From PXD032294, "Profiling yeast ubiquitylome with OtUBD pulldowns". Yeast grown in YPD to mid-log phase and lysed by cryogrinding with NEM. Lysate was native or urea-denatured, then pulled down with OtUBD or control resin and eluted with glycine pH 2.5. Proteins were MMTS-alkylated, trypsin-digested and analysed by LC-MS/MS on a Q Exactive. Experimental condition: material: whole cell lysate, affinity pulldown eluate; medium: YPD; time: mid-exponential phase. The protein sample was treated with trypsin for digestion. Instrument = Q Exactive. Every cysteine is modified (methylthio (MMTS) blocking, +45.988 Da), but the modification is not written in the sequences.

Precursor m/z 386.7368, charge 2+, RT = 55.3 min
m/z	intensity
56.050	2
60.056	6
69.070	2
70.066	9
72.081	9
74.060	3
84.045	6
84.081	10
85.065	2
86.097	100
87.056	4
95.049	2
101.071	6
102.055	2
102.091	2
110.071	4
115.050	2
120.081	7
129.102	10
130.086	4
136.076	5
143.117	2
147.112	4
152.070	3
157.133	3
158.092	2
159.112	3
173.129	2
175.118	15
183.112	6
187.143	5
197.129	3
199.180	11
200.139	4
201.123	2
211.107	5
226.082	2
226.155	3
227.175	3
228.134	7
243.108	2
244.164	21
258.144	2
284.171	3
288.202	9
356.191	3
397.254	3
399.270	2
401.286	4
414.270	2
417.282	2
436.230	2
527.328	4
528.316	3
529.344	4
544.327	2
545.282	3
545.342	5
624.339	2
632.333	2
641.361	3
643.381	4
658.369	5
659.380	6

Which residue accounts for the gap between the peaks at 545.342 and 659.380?
Between the peaks lies a gap of 114.038, matching asparagine (N), for which the residue mass is 114.043.

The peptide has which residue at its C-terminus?
It is lysine (K).

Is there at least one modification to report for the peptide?
No modifications to list.

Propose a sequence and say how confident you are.
1) INQKAAK, 95%

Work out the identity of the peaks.
84.05 Q-NH3 immonium; 84.08 K-NH3 immonium; 86.10 L/I immonium; 87.06 N immonium; 101.07 Q immonium; 129.10 y1-H2O; 130.09 y1-NH3; 147.11 y1; 200.14 a2; 201.12 y2-NH3; 211.11 b2-NH3; 228.13 b2; 356.19 b3; 399.27 y4-H2O; 417.28 y4; 528.32 y5-NH3; 545.34 y5; 659.38 y6

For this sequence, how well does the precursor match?
The m/z calculates to 386.7374, so the error is -1.6 ppm.